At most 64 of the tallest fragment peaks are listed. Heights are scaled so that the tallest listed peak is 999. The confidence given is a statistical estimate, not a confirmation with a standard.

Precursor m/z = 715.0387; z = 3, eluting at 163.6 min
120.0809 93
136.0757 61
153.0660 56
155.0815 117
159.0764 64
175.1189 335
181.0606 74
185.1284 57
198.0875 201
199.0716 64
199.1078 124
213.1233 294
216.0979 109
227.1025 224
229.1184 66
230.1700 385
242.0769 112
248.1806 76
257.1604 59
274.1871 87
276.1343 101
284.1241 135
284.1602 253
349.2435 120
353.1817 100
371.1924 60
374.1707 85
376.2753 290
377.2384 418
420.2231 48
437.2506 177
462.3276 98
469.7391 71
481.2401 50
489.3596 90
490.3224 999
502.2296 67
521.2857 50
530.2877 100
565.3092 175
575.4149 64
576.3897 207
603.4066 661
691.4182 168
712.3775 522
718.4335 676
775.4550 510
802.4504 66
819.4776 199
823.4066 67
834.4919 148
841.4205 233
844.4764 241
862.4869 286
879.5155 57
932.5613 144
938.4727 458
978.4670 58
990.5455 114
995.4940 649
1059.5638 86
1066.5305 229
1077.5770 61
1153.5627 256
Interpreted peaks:
ion	m/z
y1 +R	175.1189
y2 +V	274.1871
y3 +Y	437.2506
y4 +Q	565.3092
y5 +F	712.3775
y6 +E	841.4205
y7 +P	938.4727
y7^2	469.7391
y8 +G	995.4940
y9 +A	1066.5305
y10 +S	1153.5627
b1 +[TMT6plex]-F	377.2384
b2 +L	490.3224
b3 +I	603.4066
b4 +D	718.4335
b5 +G	775.4550
b6 +S	862.4869
b7 +Q	990.5455
b8 +S	1077.5770
y2-NH3	257.1604
y3-NH3	420.2231
y6-H2O	823.4066
y8-NH3	978.4670
b6-H2O	844.4764
b8-H2O	1059.5638
a1	349.2435
a2	462.3276
a3	575.4149
a6	834.4919
GP internal	155.0815
SA internal	159.0764
SQ-H2O internal	198.0875
PE-CO internal	199.1078
SQ internal	216.0979
PE internal	227.1025
ID internal	229.1184
FQ internal	276.1343
GPE internal	284.1241
PEF internal	374.1707
PEFQ internal	502.2296
imm. F	120.0809
imm. Y	136.0757
tag ion	230.1700
Candidates, best first:
#1 [TMT6plex]-FLIDGSQSAGPEFQYVR 0.99
Error: -0.3 ppm
Precursor neutral mass: 2142.094 Da
Order taken from the database: none

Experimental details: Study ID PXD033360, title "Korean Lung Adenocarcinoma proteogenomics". The specimen is from Homo sapiens. The enzyme used for digestion was trypsin. Instrument: Q Exactive (fragmentation by HCD).